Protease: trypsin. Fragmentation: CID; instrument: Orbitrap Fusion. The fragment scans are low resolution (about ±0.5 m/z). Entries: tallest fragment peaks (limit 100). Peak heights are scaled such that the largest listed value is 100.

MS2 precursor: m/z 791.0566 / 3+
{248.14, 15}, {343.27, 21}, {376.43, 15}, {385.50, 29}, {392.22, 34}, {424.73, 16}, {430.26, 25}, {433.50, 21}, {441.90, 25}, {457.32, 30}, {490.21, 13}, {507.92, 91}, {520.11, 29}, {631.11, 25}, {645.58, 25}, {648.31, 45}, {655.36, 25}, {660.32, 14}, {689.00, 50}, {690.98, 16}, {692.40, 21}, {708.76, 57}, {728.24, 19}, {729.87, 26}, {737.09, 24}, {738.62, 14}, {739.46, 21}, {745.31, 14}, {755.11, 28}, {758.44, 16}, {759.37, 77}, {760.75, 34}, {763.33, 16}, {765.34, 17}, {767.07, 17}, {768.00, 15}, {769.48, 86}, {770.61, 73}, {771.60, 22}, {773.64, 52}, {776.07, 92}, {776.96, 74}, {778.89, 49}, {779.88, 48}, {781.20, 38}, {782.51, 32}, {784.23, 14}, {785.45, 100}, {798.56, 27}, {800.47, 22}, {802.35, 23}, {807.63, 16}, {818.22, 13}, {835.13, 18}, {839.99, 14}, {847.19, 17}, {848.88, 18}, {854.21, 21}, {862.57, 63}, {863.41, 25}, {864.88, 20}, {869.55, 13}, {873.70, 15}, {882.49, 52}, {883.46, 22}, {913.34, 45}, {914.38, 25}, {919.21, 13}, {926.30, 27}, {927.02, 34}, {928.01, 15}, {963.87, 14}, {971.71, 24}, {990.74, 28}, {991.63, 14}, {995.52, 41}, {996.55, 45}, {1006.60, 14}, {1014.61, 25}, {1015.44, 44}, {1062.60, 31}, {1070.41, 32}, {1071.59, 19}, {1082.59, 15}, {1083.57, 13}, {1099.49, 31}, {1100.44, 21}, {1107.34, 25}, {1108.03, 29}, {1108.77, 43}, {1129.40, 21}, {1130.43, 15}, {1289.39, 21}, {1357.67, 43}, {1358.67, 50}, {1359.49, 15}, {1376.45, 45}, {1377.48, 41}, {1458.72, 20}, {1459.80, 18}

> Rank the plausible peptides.
[TMT6plex]-LSPQNLLSC[Carbamidomethyl]DTHQQQGC[Carbamidomethyl]R, 0.99

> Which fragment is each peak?
343.27 = b1, 392.22 = y3, 430.26 = b2, 457.32 = y7(2+), 507.92 = y8(2+), 520.11 = y4, 648.31 = y5, 655.36 = b4, 689.00 = y11(2+), 729.87 = b11(2+), 745.31 = y12(2+), 769.48 = b5, 798.56 = b12(2+), 802.35 = y13(2+), 862.57 = b13(2+), 882.49 = b6, 883.46 = b6 isotope, 913.34 = y7, 914.38 = y7 isotope, 971.71 = y16(2+), 990.74 = b15(2+), 995.52 = b7, 1015.44 = y17(2+), 1082.59 = b8, 1083.57 = b8 isotope, 1099.49 = b17(2+), 1129.40 = y9, 1130.43 = y9 isotope, 1289.39 = y10, 1357.67 = b10, 1376.45 = y11, 1377.48 = y11 isotope, 1458.72 = b11, 1459.80 = b11 isotope